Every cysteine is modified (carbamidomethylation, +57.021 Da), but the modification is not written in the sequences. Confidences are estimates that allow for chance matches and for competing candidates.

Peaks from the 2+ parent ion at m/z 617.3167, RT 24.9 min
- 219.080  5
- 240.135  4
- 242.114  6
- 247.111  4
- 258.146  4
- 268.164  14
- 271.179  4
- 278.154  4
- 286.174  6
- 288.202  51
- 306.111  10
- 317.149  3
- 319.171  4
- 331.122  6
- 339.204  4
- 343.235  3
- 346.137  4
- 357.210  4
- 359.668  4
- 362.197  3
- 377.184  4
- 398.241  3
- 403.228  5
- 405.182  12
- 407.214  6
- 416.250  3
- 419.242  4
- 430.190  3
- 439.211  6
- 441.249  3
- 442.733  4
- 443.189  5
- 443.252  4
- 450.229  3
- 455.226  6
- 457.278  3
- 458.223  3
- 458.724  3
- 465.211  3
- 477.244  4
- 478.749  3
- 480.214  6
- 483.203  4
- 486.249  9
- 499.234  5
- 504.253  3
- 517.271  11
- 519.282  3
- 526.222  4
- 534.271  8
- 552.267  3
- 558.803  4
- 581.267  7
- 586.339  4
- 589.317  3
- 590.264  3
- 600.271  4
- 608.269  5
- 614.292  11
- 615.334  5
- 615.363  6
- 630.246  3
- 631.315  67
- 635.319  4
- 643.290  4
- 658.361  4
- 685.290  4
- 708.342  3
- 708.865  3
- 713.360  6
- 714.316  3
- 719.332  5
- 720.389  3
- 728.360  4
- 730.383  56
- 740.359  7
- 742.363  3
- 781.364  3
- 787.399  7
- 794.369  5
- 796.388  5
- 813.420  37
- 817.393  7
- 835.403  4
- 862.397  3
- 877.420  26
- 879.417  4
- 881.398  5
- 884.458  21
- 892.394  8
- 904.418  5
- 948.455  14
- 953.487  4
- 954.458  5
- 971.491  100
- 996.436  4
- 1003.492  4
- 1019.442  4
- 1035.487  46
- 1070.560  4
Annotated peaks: y2 +LR = 288.20 | y3 +D = 403.23 | y4 +N = 517.27 | y5 +N = 631.32 | y6 +V = 730.38 | y7 +M[+15.9949] = 877.42 | y7++ = 439.21 | y8 +A = 948.46 | y9 +S = 1035.49 | b3 +VVS = 286.17 | b4 +A = 357.21 | b5 +M[+15.9949] = 504.25 | y2-NH3 = 271.18 | y5-NH3 = 614.29 | y6-NH3 = 713.36 | y7-CH4SO = 813.42 | y7-CH4SO++ = 407.21 | y8-CH4SO = 884.46 | y9-CH4SO = 971.49 | y10-CH4SO = 1070.56 | b3-H2O = 268.16 | b4-H2O = 339.20 | internal VSA-H2O = 240.14 | internal VSA = 258.15 | internal SAM[+15.9949] = 306.11 | internal VSAM[+15.9949] = 405.18 | internal VNND = 443.19
Peptide call: VVSAM[+15.9949]VNNDLR [0.99]
Mods: oxidation on M5; Error: +0.4 ppm; Backbone bonds with an ion: 8 of 10; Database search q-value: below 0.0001; Observed mass: 1232.619 Da
Apparently also in the isolation window: FSDSSVQSDMK, 2+, precursor 615.77. Ions: y2 = 278.15 | y4 = 480.21 | y5 = 608.27 | y7 = 794.37 | y8 = 881.40

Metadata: Species: Arabidopsis thaliana. Sample conditions: extract: IgG bead affinity purification, in-gel tryptic digest. The digestion used trypsin. The measurements were made on maXis.